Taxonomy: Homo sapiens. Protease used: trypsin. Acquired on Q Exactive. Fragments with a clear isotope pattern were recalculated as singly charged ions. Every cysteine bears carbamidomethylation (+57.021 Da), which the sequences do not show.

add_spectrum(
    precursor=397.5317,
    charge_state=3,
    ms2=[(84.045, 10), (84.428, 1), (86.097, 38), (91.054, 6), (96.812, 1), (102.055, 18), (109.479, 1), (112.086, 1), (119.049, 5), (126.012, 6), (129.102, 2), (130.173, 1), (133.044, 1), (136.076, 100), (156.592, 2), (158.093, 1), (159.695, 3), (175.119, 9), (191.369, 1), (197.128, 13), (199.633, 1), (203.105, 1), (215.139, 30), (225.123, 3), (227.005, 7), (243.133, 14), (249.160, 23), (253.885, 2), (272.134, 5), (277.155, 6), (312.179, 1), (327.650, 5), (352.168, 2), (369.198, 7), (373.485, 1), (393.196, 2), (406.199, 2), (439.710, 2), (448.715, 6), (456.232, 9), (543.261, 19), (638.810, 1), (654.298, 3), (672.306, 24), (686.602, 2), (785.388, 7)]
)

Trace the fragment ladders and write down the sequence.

A neutral mass of 1189.573 Da follows from the precursor at m/z 397.5317 with charge 3+.

Reading from the C-terminal end, the y series starts at water plus a proton (19.018):
y1 175.119: +156.101 = R
y2 312.179: +137.060 = H
y3 369.198: +57.019 = G
y4 456.232: +87.034 = S
y5 543.261: +87.029 = S
y6 672.306: +129.045 = E
y7 785.388: +113.082 = L/I
The whole peptide (MH+) lies 405.19 above the last y ion, matching an unassigned stretch

For the b series, read from the N-terminus and start from a proton (1.007):
b2 277.155: +276.148 = tentatively L/I + Y, order unknown
b3 406.199: +129.044 = E

Partial sequence: <276.148>ELESSGHR. Each L may be isoleucine.

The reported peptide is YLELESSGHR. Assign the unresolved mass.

276.148 = YL (calculated 276.147)
Peptide mass: 1189.573 Da (calculated).

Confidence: 99%
Annotation:
136.076	Y immonium
86.097	L/I immonium
215.139	int(LE-28)
672.306	y6
249.160	a2
543.261	y5
102.055	E immonium
243.133	int(LE)
84.045	E-18 immonium
175.119	y1
456.232	y4
785.388	y7
369.198	y3
277.155	b2
448.715	y8-18(2+)
327.650	y6-18(2+)
272.134	y5(2+)
654.298	y6-18
225.123	int(LE-18)
393.196	y7(2+)
406.199	b3
156.592	y2(2+)
352.168	y3-17
112.086	R-17 immonium
312.179	y2
158.093	y1-17